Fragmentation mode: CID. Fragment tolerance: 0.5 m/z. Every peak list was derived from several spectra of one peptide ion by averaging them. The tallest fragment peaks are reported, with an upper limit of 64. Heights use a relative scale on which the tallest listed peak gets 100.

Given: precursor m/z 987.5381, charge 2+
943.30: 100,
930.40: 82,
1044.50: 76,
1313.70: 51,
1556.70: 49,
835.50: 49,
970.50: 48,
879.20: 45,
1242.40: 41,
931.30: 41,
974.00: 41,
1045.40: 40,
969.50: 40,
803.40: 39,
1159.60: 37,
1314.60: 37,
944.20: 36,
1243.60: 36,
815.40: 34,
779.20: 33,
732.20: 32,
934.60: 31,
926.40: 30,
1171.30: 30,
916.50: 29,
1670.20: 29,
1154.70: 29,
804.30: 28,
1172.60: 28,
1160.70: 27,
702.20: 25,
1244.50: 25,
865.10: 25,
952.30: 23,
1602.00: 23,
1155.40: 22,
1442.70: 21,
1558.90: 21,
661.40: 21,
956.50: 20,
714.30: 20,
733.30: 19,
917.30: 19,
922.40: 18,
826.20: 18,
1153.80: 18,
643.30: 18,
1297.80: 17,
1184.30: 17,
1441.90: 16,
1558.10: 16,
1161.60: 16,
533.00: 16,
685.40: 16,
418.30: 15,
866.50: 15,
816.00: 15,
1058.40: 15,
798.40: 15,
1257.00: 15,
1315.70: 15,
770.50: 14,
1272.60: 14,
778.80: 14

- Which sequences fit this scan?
  MNKSQLIDKIAAGADISKA 99%

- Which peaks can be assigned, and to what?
  418.30 y4
643.30 y7-H2O
661.40 y7
702.20 b6
714.30 y8-H2O
732.20 y8
733.30 y8+i
778.80 b15^2
798.40 b7-NH3
803.40 y9
815.40 b7
835.50 b16^2
865.10 y17^2
879.20 b17^2
916.50 y10
930.40 b8
931.30 b8+i
1044.50 y11
1045.40 y11+i
1058.40 b9
1159.60 y12
1160.70 y12+i
1272.60 y13
1313.70 b12
1314.60 b12+i
1556.70 b15

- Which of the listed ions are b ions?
  b6, b7, b8, b9, b12, b15, b16 and b17.

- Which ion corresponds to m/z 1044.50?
  m/z 1044.50, ion y11, the last 11 residues (KIAAGADISKA), charge 1+.